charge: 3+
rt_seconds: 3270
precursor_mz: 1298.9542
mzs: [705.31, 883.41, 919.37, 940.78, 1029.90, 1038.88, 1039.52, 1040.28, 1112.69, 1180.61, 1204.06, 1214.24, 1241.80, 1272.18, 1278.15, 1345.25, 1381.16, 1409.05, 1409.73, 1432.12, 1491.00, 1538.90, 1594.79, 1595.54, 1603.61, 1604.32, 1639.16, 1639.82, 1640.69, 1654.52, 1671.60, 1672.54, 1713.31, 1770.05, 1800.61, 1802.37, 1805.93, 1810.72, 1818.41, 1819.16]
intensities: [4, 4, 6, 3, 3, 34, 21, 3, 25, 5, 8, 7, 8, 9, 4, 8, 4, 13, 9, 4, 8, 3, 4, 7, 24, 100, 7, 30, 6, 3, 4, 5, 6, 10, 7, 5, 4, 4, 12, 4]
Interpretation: ATIANM[+15.9949]APEYGATC[+57.0215]GFFPVDDEVLNYLTLTGRDEK [strong]
Mods: oxidation on M6 and carbamidomethylation on C14
Precursor error: +7.2 ppm
Intensity explained: 40%
Bonds covered: 15 of 34
From protein: Aconitate hydratase (C8U37_101223, A0A2T5IRD3)
Location: 302-336
Taxon: Trichococcus patagoniensis
Order not shown by the fragments: A1-T2, N5-M6, P8-E9, G11-A12, T13-F16, P18-D20, D21-Y26, T28-L29, T30-D33, E34-K35
Matched peaks: {"1038.88": "y18 2+", "1112.69": "y19 2+", "1603.61": "y28 2+", "1409.05": "y25 2+", "1770.05": "y31 2+", "1204.06": "y32 3+", "1241.80": "y33 3+", "1345.25": "y23 2+", "1491.00": "y26 2+", "1639.16": "y29 2+", "919.37": "y8", "883.41": "y15 2+", "1671.60": "b16", "1810.72": "b33 2+", "705.31": "y6", "1432.12": "b26 2+", "1594.79": "y28-H2O 2+"}

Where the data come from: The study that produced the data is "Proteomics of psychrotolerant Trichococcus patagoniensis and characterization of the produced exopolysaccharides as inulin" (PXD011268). Source organism: Trichococcus patagoniensis. The study examines cold adaptation in the psychrotolerant bacterium Trichococcus patagoniensis, which grows best at 30 °C but can grow below 0 °C and produces exopolysaccharide in the cold. Proteomes of cells grown at 0 °C and 30 °C were compared in quadruplicate cultures. Each sample was split into 4 gel slices, and the exopolysaccharide was characterised. The sample: strain: DSM 18806T; material: cells; treatment: growth at 30 °C; extract: French press lysate, in-gel tryptic digest; fraction: gel slice a. Proteolysis: trypsin. Which instrument and fragmentation? LTQ Orbitrap and CID. MS2 resolution: low (0.5 m/z tolerance).